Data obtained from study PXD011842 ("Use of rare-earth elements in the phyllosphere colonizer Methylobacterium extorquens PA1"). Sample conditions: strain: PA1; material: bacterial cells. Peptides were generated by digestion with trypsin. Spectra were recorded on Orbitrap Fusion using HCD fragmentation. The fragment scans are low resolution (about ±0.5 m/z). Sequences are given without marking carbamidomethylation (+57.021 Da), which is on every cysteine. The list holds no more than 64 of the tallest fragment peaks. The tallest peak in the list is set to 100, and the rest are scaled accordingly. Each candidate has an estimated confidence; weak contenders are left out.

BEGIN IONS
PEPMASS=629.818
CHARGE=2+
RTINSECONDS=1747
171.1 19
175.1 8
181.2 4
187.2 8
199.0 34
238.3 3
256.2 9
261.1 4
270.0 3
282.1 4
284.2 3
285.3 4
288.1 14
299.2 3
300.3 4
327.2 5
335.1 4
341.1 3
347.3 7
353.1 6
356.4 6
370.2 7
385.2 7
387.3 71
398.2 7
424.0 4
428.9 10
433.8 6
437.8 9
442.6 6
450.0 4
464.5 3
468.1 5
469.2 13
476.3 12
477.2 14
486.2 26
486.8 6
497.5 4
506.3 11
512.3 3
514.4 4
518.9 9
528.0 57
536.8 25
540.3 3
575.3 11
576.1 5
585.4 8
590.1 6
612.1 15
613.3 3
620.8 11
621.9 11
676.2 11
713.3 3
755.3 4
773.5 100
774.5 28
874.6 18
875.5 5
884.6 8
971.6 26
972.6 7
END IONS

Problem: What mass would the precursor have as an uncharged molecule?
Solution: Taking the proton mass 1.00728 off the m/z and then multiplying by 2 gives 1257.621 Da.

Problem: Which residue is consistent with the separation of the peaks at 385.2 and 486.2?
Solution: Subtraction gives 101.0, which matches the residue mass of threonine (T) (101.0).

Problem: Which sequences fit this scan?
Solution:
1) ADTPTPTVEATR, probability 0.99

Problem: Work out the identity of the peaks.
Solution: y1 175.1, y3 347.3, y4 476.3, y5 575.3, y6 676.2, y7 773.5, y7²⁺ 387.3, y8 874.6, y8²⁺ 437.8, y9 971.6, y10²⁺ 536.8, b2 187.2, b3 288.1, b4 385.2, b5 486.2, y8-H2O²⁺ 428.9, y9-H2O²⁺ 477.2, y10-H2O²⁺ 528.0, b3-H2O 270.0, b5-H2O 468.1, b5-NH3 469.2, prec-H2O²⁺ 620.8, y5+i 576.1, y7+i 774.5, y8+i 875.5, y9+i 972.6

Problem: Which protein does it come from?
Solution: UPF0434 protein BK022_18680 (BK022_18680, A0A1S1P316), residues 2 to 13.

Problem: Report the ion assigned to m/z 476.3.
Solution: m/z 476.3 is labelled y4, which refers to the last 4 residues (EATR), charge 1+.

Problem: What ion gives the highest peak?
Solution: Identity of m/z 773.5: y7 - the last 7 residues (PTVEATR), charge 1+.